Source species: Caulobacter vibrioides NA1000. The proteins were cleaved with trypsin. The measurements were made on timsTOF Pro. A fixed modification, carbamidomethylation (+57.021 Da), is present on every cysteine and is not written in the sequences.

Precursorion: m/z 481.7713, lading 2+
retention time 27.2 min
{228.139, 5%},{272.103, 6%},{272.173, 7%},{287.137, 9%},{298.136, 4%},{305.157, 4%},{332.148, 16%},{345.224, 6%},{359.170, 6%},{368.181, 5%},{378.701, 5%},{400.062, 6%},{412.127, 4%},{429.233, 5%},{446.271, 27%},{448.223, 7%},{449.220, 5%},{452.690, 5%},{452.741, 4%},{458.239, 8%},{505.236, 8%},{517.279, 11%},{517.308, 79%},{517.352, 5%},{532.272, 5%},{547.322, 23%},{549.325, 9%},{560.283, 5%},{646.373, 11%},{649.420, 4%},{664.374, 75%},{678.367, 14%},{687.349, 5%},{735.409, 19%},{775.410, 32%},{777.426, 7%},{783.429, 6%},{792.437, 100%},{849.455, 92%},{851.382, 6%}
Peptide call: LGGAFATVAR, 0.99
Elemental formula: C43H71N13O12 | Theoretical neutral mass: 961.5345 Da | Error: -6.7 ppm | Intensity explained: 69% | Cleavages seen: 7 of 9 | Protein: DUF1491 domain-containing protein (CCNA_01118, A0A0H3C766)
Fragment annotation:
- y3, 345.224
- y4, 446.271
- y5, 517.308
- y6, 664.374
- y7, 735.409
- y8, 792.437
- y9, 849.455
- b6, 517.279
- y6-H2O, 646.373
- y8-NH3, 775.410